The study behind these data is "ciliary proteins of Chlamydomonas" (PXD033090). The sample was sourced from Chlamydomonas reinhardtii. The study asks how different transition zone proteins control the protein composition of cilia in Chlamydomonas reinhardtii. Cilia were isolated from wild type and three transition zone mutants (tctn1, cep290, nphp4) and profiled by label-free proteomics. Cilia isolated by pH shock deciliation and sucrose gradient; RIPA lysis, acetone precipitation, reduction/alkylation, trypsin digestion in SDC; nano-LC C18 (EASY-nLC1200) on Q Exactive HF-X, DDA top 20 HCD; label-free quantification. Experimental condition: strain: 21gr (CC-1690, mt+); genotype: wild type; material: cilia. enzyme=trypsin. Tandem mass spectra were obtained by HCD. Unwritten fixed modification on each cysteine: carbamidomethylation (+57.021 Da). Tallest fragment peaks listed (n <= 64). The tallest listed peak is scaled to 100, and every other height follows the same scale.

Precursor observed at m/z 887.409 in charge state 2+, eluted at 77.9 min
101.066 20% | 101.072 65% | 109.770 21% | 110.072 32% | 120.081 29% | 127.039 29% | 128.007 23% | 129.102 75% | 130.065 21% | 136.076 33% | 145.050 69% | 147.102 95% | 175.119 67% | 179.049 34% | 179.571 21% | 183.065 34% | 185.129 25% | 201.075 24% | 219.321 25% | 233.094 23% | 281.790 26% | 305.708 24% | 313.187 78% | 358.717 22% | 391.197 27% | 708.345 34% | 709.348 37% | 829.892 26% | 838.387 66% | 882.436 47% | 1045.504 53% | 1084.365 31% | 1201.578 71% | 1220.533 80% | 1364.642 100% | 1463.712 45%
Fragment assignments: 110.072 [imm(H)], 120.081 [imm(F)], 136.076 [imm(Y)], 175.119 [y1], 391.197 [b3], 708.345 [y5], 1220.533 [y9]
Best match: KFDYPHYDCPLYR, 90%
Modified residues: only the fixed ones | Calculated mass: 1772.7981 Da | Backbone bonds with an ion: 4 of 12 | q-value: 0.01 | Protein match: AAA+ ATPase domain-containing protein (CHLRE_16g685450v5, A0A2K3CUR8) | Location: 4152-4164 | Stretches of unproven order: K1-D3, P5-D8, C9-Y12